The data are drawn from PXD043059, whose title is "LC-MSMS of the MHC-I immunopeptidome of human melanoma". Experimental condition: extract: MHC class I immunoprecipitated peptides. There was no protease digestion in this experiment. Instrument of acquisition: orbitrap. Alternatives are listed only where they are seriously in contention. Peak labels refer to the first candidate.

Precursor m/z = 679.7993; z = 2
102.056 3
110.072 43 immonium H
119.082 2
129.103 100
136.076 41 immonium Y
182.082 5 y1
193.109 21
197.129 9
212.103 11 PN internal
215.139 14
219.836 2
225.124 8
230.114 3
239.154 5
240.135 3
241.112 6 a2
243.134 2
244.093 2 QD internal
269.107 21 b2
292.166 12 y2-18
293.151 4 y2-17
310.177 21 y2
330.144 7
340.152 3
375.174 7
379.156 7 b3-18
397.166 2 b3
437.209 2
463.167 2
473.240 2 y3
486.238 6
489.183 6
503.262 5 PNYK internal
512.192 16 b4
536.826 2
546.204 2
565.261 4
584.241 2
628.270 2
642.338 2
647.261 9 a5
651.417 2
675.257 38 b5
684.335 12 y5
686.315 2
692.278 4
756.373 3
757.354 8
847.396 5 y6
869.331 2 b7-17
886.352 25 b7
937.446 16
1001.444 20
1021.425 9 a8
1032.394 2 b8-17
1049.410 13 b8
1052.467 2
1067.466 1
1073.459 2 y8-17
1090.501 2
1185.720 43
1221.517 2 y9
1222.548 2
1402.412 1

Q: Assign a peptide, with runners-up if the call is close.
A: HMQDYPNYKY (99%)

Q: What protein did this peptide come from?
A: Transcription factor SOX-7 (SOX7, Q9BT81), residues 105 to 114.

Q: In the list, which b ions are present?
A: b2, b3, b4, b5, b7 and b8.

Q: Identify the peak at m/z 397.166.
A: It is b3 at m/z 397.166: the first 3 residues (HMQ), charge 1+.

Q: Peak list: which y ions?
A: y1, y2, y3, y5, y6 and y9.